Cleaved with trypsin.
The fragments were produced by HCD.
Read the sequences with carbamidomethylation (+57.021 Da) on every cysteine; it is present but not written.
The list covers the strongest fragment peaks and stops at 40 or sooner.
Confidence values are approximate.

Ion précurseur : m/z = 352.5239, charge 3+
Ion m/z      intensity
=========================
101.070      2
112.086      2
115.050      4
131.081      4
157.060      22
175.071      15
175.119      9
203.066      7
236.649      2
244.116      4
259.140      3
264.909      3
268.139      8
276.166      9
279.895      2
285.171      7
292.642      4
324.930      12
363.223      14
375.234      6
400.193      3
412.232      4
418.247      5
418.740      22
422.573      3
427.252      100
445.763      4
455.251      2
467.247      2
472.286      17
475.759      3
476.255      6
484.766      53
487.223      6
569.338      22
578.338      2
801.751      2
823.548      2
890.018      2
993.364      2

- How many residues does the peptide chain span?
  Its length is 9 residues.

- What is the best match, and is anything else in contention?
  1) SDQRPPVTR - 0.99

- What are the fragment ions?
  427.252: y7++, 484.766: y8++, 418.740: y7-NH3++, 569.338: y5, 472.286: y4, 175.071: a2, 363.223: y6++, 175.119: y1, 276.166: y2, 285.171: y5++, 203.066: b2, 476.255: y8-NH3++, 375.234: y3, 487.223: b4, 418.247: y7-H2O++, 244.116: b4++, 292.642: b5++, 475.759: y8-H2O++, 259.140: y2-NH3, 400.193: internal-DQR, 101.070: Imm-Q, 112.086: Imm-R-NH3, 236.649: y4++

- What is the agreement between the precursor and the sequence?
  Referenced to the computed m/z of 352.5246, the error is -2.0 ppm.